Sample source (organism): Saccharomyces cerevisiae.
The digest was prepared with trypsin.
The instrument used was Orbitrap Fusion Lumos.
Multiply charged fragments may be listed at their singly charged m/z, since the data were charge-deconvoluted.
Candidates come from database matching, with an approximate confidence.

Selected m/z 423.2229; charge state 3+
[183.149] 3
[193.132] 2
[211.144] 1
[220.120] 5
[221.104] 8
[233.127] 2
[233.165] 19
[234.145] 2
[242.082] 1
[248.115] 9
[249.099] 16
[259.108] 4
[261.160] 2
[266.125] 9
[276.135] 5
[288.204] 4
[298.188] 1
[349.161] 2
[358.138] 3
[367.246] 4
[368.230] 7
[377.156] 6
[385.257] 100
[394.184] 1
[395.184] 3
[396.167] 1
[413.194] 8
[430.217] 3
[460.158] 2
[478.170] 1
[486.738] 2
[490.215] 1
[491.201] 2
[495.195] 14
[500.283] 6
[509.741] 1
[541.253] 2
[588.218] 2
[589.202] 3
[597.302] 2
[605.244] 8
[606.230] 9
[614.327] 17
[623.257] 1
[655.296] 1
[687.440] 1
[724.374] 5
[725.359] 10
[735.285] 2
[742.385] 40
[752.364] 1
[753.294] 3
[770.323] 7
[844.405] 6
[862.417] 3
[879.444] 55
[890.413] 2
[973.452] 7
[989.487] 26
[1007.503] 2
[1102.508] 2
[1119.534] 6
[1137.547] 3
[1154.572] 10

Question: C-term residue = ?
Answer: Arginine, symbol R.

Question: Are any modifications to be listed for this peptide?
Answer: No modification to report.

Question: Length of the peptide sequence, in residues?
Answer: The peptide has 10 residues.

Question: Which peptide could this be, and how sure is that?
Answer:
1. LFQHQNDPLR (near certain)

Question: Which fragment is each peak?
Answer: 183.149 is internal PL-CO; 193.132 is y3^2; 211.144 is internal PL; 233.165 is a2; 261.160 is b2; 266.125 is internal QH; 276.135 is internal FQ; 288.204 is y2; 358.138 is internal QND; 367.246 is y3-H2O; 368.230 is y3-NH3; 385.257 is y3; 394.184 is internal QHQ; 413.194 is internal FQH; 495.195 is internal HQND; 500.283 is y4; 541.253 is internal FQHQ; 597.302 is y5-NH3; 614.327 is y5; 724.374 is y6-H2O; 725.359 is y6-NH3; 742.385 is y6; 862.417 is y7-NH3; 879.444 is y7; 989.487 is y8-H2O; 1007.503 is y8; 1137.547 is y9-NH3; 1154.572 is y9

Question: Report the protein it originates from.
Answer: Coatomer subunit gamma (SEC21, P32074), residues 73 to 82.

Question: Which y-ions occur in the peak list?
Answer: y2, y3, y4, y5, y6, y7, y8 and y9.

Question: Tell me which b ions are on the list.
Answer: b2.

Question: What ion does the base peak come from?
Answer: The m/z 385.257 peak is y3, meaning the last 3 residues (PLR), charge 1+.